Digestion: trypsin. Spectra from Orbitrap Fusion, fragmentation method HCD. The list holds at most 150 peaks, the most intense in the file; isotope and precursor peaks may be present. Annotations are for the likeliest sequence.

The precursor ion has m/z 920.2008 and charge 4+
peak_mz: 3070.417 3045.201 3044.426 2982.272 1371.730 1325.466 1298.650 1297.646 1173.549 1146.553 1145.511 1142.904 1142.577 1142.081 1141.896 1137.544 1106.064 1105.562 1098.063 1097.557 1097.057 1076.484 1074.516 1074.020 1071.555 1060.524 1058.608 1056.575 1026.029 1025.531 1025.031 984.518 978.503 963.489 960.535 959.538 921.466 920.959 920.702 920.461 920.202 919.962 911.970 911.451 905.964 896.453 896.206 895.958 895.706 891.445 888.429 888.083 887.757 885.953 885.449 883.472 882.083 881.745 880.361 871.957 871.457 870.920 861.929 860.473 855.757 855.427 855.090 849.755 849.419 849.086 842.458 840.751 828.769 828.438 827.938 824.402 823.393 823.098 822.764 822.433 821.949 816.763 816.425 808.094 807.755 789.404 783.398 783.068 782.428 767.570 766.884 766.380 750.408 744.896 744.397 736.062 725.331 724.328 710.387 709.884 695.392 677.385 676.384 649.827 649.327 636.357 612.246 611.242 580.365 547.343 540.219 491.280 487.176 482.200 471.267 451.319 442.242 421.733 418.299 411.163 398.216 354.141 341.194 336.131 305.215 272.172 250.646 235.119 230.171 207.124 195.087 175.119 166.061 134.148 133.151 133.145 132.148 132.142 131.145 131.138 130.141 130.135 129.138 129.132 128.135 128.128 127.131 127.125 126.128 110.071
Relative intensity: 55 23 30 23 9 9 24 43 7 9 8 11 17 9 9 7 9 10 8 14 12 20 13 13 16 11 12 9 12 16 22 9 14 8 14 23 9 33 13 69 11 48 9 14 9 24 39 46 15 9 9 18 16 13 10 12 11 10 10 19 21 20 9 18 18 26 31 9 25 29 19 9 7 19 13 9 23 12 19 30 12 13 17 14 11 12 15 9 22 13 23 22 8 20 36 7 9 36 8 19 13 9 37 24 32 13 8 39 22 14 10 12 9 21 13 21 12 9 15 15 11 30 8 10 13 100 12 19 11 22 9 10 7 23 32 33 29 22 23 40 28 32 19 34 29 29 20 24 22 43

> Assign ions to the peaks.
110.071 -> immonium H, 126.128 -> reporter, 127.125 -> reporter, 127.131 -> reporter, 128.128 -> reporter, 128.135 -> reporter, 129.132 -> reporter, 129.138 -> reporter, 130.135 -> reporter, 130.141 -> reporter, 131.138 -> reporter, 131.145 -> reporter, 132.142 -> reporter, 132.148 -> reporter, 133.145 -> reporter, 133.151 -> reporter, 134.148 -> reporter, 305.215 -> tag ion, 418.299 -> b1, 442.242 -> y5++, 451.319 -> y1, 482.200 -> internal THQD, 547.343 -> b2, 580.365 -> y2, 649.327 -> y9++, 649.827 -> y9++ isotope, 676.384 -> b3, 677.385 -> y3-H2O, 695.392 -> y3, 766.380 -> y11++, 766.884 -> y11++ isotope, 782.428 -> y4, 827.938 -> b12++, 828.438 -> b12++ isotope, 842.458 -> b5-H2O, 860.473 -> b5, 871.457 -> y13++, 871.957 -> y13++ isotope, 883.472 -> y5, 885.449 -> b13++, 885.953 -> b13++ isotope, 895.706 -> precursor-H3PO4++++, 895.958 -> precursor-H3PO4++++ isotope, 896.206 -> precursor-H3PO4++++ 2nd isotope, 896.453 -> precursor-H3PO4++++ 3rd isotope, 905.964 -> y14-H3PO4++, 920.202 -> precursor++++, 959.538 -> b6, 960.535 -> b6 isotope, 984.518 -> y6, 1025.031 -> b16-H3PO4++, 1025.531 -> b16-H3PO4++ isotope, 1026.029 -> b16-H3PO4++ 2nd isotope, 1058.608 -> b7, 1071.555 -> y7, 1074.020 -> b16++, 1074.516 -> b16++ isotope, 1076.484 -> y16++, 1142.081 -> b18-H3PO4++, 1142.577 -> b18-H3PO4++ isotope, 1146.553 -> y18-H3PO4++, 1297.646 -> y9, 1298.650 -> y9 isotope, 1371.730 -> b10-H2O

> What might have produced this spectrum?
(+304.21)-IEEPSVVETTHQDS(+79.97)PLPHPESTTSDEK(+304.21) [0.99]

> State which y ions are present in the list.
y1, y2, y3, y4, y5, y6, y7, y9, y11, y13 and y16.

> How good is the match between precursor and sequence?
The deviation from the calculated m/z of 920.1983 is +2.7 ppm.

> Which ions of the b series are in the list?
b1, b2, b3, b5, b6, b7, b12, b13 and b16.